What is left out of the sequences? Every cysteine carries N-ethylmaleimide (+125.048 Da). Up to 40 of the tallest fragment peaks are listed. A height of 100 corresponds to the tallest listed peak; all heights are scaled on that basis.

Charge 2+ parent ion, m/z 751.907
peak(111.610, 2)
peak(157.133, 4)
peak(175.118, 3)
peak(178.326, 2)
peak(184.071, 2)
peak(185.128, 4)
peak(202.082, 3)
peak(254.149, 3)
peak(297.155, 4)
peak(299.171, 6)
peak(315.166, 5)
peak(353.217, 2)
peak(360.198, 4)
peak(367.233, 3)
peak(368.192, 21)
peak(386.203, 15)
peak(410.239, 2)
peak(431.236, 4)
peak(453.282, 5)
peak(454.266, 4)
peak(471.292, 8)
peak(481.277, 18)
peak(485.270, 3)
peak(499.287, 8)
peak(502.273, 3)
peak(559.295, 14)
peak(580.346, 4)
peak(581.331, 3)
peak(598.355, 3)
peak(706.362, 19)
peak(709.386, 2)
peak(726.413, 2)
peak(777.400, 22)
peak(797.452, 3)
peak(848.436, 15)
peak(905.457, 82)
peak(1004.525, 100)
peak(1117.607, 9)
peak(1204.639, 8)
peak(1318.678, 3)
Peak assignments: a2+ (157.133), y1+ (175.118), internal NS-H2O (184.071), b2+ (185.128), internal NS (202.082), internal LNS-H2O (297.155), b3+ (299.171), internal LNS (315.166), y3+ (360.198), b4-H2O+ (368.192), b4+ (386.203), y4+ (431.236), a5+ (471.292), b5-H2O+ (481.277), b5+ (499.287), y5+ (502.273), y6+ (559.295), b6-H2O+ (580.346), b6-NH3+ (581.331), b6+ (598.355), y7+ (706.362), b8-NH3+ (709.386), b8+ (726.413), y8+ (777.400), b9+ (797.452), y9+ (848.436), y10+ (905.457), y11+ (1004.525), y12+ (1117.607), y13+ (1204.639), y14+ (1318.678)
Candidate peptides:
1. ALNSIVGAAFGAAGQR | very high, 99%
Elemental formula: C65H107N21O20
Calculated mass: 1501.8001 Da
Bonds covered: 13 of 15
Specificity: one end was not made by the enzyme

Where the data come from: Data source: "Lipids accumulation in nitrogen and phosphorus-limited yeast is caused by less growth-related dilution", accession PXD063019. Species in the dataset: Yarrowia lipolytica and Rhodotorula toruloides. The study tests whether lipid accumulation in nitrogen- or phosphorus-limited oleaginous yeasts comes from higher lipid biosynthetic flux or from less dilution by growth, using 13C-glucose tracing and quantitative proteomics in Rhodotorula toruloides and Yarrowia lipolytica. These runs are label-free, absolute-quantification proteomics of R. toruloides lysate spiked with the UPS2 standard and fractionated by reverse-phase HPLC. Enzyme used for proteolysis: trypsin. Fragmentation used: HCD.